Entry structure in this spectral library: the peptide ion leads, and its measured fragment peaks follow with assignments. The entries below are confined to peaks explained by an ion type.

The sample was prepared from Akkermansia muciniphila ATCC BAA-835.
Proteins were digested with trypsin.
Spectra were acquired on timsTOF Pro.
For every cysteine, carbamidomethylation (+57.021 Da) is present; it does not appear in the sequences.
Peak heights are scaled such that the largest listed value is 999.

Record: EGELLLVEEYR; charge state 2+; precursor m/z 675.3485
m=288.11;h=47 "a3",
m=298.10;h=95 "b3-H2O",
m=316.11;h=216 "b3",
m=321.15;h=30 "y2-NH3",
m=338.18;h=58 "y2",
m=401.20;h=80 "a4",
m=411.18;h=194 "b4-H2O",
m=413.24;h=31 "int GELL",
m=429.20;h=291 "b4",
m=467.22;h=52 "y3",
m=514.28;h=157 "a5",
m=524.27;h=207 "b5-H2O",
m=542.28;h=263 "b5",
m=578.25;h=18 "y4-H2O",
m=596.27;h=389 "y4",
m=627.36;h=34 "a6",
m=637.35;h=63 "b6-H2O",
m=655.36;h=108 "b6",
m=666.34;h=18 "precursor-H2O++",
m=695.33;h=774 "y5",
m=754.43;h=25 "b7",
m=808.42;h=999 "y6",
m=921.50;h=300 "y7",
m=1034.58;h=93 "y8",
m=1349.69;h=78 "precursor"
Certainty: 0.99

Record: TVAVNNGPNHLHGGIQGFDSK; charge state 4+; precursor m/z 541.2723
m=234.15;h=212 "y2",
m=285.15;h=171 "int AVN",
m=406.18;h=58 "int GPNH",
m=496.23;h=79 "y4",
m=553.26;h=560 "y5",
m=579.79;h=122 "y11++",
m=630.98;h=132 "y18+++",
m=648.32;h=170 "y12++",
m=681.32;h=179 "y6",
m=753.87;h=66 "y14++",
m=782.38;h=260 "y15++",
m=805.41;h=103 "b16++",
m=887.92;h=141 "y17-NH3++",
m=1045.51;h=60 "y10",
m=1046.52;h=69 "y10 13C",
m=1409.69;h=167 "y13",
m=1677.80;h=595 "y16",
m=1774.82;h=476 "y17-NH3",
m=1791.84;h=854 "y17",
m=1961.95;h=999 "y19"
Certainty: 0.99